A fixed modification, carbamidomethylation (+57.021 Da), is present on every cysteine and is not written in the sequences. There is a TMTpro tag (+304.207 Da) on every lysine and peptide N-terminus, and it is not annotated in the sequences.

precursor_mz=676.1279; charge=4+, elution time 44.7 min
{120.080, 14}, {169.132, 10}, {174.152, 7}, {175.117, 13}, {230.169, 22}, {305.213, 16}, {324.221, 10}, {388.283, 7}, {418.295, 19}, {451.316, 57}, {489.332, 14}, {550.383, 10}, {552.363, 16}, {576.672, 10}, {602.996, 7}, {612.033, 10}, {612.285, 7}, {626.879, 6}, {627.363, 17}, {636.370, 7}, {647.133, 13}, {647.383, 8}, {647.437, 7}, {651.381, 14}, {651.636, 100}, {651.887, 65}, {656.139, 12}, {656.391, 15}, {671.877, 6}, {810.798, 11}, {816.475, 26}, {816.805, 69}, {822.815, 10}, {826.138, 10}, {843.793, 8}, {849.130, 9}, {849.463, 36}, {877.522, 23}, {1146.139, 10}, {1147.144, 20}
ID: KESKEET[+79.9663]PEVTK [moderate, 65%]; alternatively KES[+79.9663]KEETPEVTK [very low, 25%]
The site of the modification is ambiguous.
What each peak is for the leading candidate: 305.21 (intact tag), 451.32 (y1), 552.36 (y2), 651.64 (precursor-H3PO4++++), 651.89 (precursor-H3PO4++++ 13C), 671.88 (precursor-NH3++++), 877.52 (y5)

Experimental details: Species in the dataset: Homo sapiens and Bos taurus. Sample details: strain: Expi293; material: cell line tryptic peptides; treatment: pooled quench conditions; extract: phosphopeptide enriched (Zr IMAC); pooled channels: Tris, hydroxylamine, methylamine quench. The digest was prepared with trypsin. Instrument: Orbitrap Ascend, HCD.